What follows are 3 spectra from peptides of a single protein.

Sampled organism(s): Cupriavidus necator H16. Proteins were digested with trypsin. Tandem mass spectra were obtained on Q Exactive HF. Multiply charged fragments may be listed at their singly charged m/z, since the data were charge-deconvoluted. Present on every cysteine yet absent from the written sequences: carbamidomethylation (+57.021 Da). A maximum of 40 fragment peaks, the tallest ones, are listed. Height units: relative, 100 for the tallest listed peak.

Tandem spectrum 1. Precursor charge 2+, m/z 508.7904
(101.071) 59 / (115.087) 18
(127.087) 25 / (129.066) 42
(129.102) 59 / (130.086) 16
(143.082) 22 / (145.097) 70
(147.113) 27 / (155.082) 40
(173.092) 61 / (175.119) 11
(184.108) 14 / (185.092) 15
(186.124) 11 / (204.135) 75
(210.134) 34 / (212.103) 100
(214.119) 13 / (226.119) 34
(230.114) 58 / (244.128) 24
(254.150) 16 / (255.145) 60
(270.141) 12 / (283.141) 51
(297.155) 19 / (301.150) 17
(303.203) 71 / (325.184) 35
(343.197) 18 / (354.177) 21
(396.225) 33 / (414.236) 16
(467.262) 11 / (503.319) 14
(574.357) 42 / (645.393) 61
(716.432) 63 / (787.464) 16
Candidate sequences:
* GATAAAATVVGK [very strong]
Fragment assignments: 147.113 -> y1, 204.135 -> y2, 303.203 -> y3, 503.319 -> y5, 574.357 -> y6, 645.393 -> y7, 716.432 -> y8, 787.464 -> y9, 129.066 -> b2, 230.114 -> b3, 301.150 -> b4, 129.102 -> y1-H2O, 130.086 -> y1-NH3, 186.124 -> y2-H2O, 212.103 -> b3-H2O, 283.141 -> b4-H2O, 354.177 -> b5-H2O, 101.071 -> a2, 115.087 -> internal-AA-CO, 143.082 -> internal-AA, 145.097 -> internal-AT-CO, 155.082 -> internal-AT-H2O, 173.092 -> internal-AT, 214.119 -> internal-AAA, 226.119 -> internal-ATA-H2O, 244.128 -> internal-ATA, 343.197 -> internal-AATV

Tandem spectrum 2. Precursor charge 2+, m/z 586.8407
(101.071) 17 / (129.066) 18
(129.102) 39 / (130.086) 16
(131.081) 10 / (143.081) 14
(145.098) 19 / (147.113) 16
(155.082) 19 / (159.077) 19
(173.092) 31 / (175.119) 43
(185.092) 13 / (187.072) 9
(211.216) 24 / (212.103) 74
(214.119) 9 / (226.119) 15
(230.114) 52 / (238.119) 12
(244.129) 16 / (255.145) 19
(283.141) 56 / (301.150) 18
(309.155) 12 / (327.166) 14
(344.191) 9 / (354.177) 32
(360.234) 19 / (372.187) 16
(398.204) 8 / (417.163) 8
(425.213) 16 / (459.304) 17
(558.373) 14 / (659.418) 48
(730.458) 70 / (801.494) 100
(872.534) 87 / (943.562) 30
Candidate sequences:
* GATAAAATVVGKR [very strong]
Fragment assignments: 175.119 -> y1, 360.234 -> y3, 459.304 -> y4, 558.373 -> y5, 659.418 -> y6, 730.458 -> y7, 801.494 -> y8, 872.534 -> y9, 943.562 -> y10, 129.066 -> b2, 230.114 -> b3, 301.150 -> b4, 372.187 -> b5, 212.103 -> b3-H2O, 283.141 -> b4-H2O, 354.177 -> b5-H2O, 425.213 -> b6-H2O, 101.071 -> a2, 344.191 -> a5, 143.081 -> internal-AA, 145.098 -> internal-AT-CO, 155.082 -> internal-AT-H2O, 173.092 -> internal-AT, 214.119 -> internal-AAA, 226.119 -> internal-ATA-H2O, 244.129 -> internal-ATA

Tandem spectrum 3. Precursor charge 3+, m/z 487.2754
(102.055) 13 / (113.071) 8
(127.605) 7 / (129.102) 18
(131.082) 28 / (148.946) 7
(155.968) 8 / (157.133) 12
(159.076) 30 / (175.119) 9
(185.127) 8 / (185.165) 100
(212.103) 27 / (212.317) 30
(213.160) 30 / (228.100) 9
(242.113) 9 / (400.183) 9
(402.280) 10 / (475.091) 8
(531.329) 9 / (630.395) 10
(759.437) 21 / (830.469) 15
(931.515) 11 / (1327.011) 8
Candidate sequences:
* VLASASTAEVEVRK [very strong]
Fragment assignments: 402.280 -> y3, 531.329 -> y4, 630.395 -> y5, 759.437 -> y6, 830.469 -> y7, 931.515 -> y8, 213.160 -> b2, 129.102 -> y1-H2O, 185.165 -> a2, 131.082 -> internal-AS-CO, 157.133 -> internal-LA-CO, 159.076 -> internal-AS, 185.127 -> internal-LA, 102.055 -> imm E

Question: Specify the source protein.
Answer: Large ribosomal subunit protein uL18 (rplR, Q0K635).

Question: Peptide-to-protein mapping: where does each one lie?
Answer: VLASASTAEVEVRK (48-61), GATAAAATVVGK (67-78), GATAAAATVVGKR (67-79).

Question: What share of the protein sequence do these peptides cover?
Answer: 23%, that is 27 of 119 residues.